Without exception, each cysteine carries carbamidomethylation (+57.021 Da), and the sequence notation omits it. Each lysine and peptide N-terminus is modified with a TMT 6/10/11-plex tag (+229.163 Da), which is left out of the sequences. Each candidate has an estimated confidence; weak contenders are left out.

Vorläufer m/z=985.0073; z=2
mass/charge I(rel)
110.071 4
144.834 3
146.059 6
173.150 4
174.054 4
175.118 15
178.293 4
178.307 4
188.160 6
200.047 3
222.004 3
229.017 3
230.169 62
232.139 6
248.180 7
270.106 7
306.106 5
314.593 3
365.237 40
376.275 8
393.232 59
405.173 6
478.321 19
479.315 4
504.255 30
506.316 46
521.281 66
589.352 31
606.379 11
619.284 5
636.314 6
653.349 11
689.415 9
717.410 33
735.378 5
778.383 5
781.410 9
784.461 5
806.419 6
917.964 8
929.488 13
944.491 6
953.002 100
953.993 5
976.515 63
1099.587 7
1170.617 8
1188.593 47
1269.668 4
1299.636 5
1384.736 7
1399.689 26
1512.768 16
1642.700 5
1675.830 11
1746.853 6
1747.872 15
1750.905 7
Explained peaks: 175.118: y1 +R, 232.139: y2 +G, 521.281: y4 +W(+3.99)V, 636.314: y5 +D, 735.378: y6 +V, 806.419: y7 +A, 976.515: y9 +GL, 1188.593: y11 +PD, 393.232: b1 +Y, 506.316: b2 +L, 653.349: b3 +M(+15.99), 781.410: b4 +Q, 504.255: y4-17, 619.284: y5-17, 1299.636: y12-17, 1399.689: y13-64, 1512.768: y14-64, 589.352: b3-64, 717.410: b4-64, 929.488: b6-64, 365.237: a1, 478.321: a2, 953.002: precursor-64^2, 270.106: internal PDG, 306.106: internal DW(+3.99), 405.173: internal VDW(+3.99), 230.169: intact tag
First choice: YLM(+15.99)QPDGLAVDW(+3.99)VGR
Certainty: 90%
Close rivals: none
Chemical formula: C85[13C]4H138N21[15N]O26S
Monoisotopic mass: 1967.9978 Da
Matched intensity: 80%
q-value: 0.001
Neutral mass: 1968.000 Da
Residues the ladder does not order: P5-D6, G7-L8, W12-V13

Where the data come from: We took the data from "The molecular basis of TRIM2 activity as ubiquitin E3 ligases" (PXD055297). The study covers Homo sapiens and Mus musculus. Conditions of this sample: method: TMT isobaric labelling, high pH reversed-phase fractionation, nanoLC-MS/MS DDA; fraction: fraction 3. Protease for the digest: trypsin. Fragmentation | HCD.